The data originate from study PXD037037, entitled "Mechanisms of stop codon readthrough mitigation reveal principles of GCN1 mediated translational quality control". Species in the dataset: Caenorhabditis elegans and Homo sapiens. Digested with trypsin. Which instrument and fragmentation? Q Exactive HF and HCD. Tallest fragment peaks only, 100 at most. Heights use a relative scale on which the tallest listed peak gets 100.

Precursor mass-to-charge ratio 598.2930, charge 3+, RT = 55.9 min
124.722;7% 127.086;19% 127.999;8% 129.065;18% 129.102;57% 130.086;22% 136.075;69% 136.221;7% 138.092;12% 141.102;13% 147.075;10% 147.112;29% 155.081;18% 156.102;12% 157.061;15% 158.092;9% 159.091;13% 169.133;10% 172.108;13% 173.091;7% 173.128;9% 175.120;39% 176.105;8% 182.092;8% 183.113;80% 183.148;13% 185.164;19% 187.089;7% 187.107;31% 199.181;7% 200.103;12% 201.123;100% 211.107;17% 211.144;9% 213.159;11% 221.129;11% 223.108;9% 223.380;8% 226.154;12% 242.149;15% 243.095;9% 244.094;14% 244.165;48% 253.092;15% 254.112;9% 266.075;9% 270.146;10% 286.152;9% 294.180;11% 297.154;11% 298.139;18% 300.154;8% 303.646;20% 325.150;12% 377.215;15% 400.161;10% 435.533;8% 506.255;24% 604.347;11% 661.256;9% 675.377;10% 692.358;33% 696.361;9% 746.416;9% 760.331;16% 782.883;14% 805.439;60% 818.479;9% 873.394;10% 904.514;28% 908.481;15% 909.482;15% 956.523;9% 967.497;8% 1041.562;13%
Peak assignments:
175.120 y1
377.215 y3
506.255 y4
692.358 y5
805.439 y6
904.514 y7
1041.562 y8
782.883 y13^2
158.092 y1-17
211.107 b2-18
298.139 b3-18
201.123 a2
400.161 int. FDH
Assignment: EVSSSFDHVIK(cm)ETTR (75%); or none of these (25%)
Measured neutral mass: 1791.857 Da